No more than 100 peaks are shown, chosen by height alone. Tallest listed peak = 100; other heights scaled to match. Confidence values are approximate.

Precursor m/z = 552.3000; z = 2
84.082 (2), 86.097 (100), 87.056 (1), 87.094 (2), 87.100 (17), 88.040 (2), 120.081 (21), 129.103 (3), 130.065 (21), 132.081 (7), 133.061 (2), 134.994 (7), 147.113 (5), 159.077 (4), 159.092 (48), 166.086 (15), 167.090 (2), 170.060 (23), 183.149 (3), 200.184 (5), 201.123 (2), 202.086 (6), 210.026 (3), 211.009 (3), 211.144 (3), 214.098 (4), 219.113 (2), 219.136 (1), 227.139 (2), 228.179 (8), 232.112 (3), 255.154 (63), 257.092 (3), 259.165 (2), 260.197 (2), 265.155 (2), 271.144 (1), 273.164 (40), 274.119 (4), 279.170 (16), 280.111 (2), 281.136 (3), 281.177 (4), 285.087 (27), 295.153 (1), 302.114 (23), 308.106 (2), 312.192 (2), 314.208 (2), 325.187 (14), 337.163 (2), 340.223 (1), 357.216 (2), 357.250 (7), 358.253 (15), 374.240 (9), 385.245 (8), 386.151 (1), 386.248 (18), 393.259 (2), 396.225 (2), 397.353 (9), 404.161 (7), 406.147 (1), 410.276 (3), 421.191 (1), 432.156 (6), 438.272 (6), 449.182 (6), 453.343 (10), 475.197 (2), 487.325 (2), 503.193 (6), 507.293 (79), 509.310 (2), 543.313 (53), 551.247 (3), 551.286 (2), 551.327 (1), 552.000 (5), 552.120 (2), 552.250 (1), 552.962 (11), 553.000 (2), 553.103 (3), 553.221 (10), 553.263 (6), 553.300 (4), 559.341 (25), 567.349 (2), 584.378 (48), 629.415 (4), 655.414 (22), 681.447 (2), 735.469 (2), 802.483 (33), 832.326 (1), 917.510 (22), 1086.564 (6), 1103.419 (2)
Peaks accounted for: y1 +K 147.113, y2 +I 260.197, y3 +N 374.240, y4 +I 487.325, y5 +P 584.378, y6 +A 655.414, y7 +F 802.483, y8 +D 917.510, b2 +WD 302.114, b3 +F 449.182, y1-H2O 129.103, y3-NH3 357.216, y5-NH3 567.349, a2 274.119, a3 421.191, PIN internal 325.187, APIN internal 396.225, PINI internal 438.272, imm K-NH3 84.082, imm L/I 86.097, imm N 87.056, imm D 88.040, imm F 120.081, imm W 159.092, imm L/I iso1 87.100
Match: WDFAPINIK
Assignment confidence: 99%
Alternative assignments: none close
Mods: none | Monoisotopic mass: 1102.5811 Da | Protein match: H(+)-transporting two-sector ATPase (GEV33_010973, A0A8J6HBU8) | Protein positions: 125-133 | Residues whose order the peaks leave open: none

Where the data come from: Origin (species): Tenebrio molitor. Peptidomic survey of neuropeptides, neuropeptide-like peptides and protein hormones in the central nervous system of the mealworm beetle, combining transcriptome-based precursor prediction with mass spectrometry. This deposited run is a nanoLC-MS/MS analysis of a nervous tissue extract for peptide identification, without experimental groups. Keep in mind that nobody digested this sample with a protease before measuring it. Measurements were performed with Q Exactive as the instrument.